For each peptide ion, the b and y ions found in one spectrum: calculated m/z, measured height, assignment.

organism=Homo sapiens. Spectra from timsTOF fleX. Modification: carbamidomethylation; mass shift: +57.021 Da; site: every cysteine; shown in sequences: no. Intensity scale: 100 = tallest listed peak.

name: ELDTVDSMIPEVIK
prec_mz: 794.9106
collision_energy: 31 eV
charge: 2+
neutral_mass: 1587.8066
Mass	relative abundance (%)	annotation
359.265	47	y_3
459.209	36	b_4
558.277	50	b_5
585.361	49	y_5
673.304	33	b_6
698.445	30	y_6
760.336	5	b_7
829.485	83	y_7
891.376	51	b_8
916.517	58	y_8
1004.461	24	b_9
1031.544	100	y_9
1231.660	7	y_11
1346.687	23	y_12
$$$$

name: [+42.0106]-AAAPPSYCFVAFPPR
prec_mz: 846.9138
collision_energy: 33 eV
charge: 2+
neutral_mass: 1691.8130
Mass	relative abundance (%)	annotation
256.129	42	b_3
353.182	100	b_4
369.224	84	y_3
516.293	36	y_4
587.330	55	y_5
686.398	35	y_6
700.330	46	b_7
993.497	50	y_8
1106.498	32	b_10
1156.561	8	y_9
1177.535	45	b_11
1324.603	26	b_12
1340.646	32	y_11
1437.698	14	y_12
$$$$

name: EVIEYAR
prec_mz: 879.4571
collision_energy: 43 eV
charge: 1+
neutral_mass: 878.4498
Mass	relative abundance (%)	annotation
409.219	62	y_3
471.245	57	b_4
538.262	66	y_4
634.308	100	b_5
705.345	80	b_6
750.414	53	y_6
$$$$

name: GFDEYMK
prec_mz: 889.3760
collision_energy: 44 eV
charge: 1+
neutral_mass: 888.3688
Mass	relative abundance (%)	annotation
278.153	45	y_2
320.124	40	b_3
441.217	100	y_3
449.167	19	b_4
570.259	23	y_4
612.230	44	b_5
685.286	28	y_5
743.271	20	b_6
$$$$

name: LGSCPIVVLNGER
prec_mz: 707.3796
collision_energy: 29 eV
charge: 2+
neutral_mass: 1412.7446
Mass	relative abundance (%)	annotation
418.175	45	b_4
475.226	62	y_4
515.228	64	b_5
588.310	100	y_5
628.312	47	b_6
687.378	81	y_6
727.381	83	b_7
786.447	77	y_7
826.449	53	b_8
899.531	92	y_8
939.533	70	b_9
996.584	66	y_9
1156.614	44	y_10
1300.668	21	y_12
$$$$

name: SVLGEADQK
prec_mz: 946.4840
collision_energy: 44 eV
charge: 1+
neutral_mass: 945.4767
Mass	relative abundance (%)	annotation
275.171	45	y_2
390.198	48	y_3
461.235	46	y_4
557.293	87	b_6
590.278	69	y_5
647.299	22	y_6
672.320	57	b_7
760.384	55	y_7
800.378	100	b_8
$$$$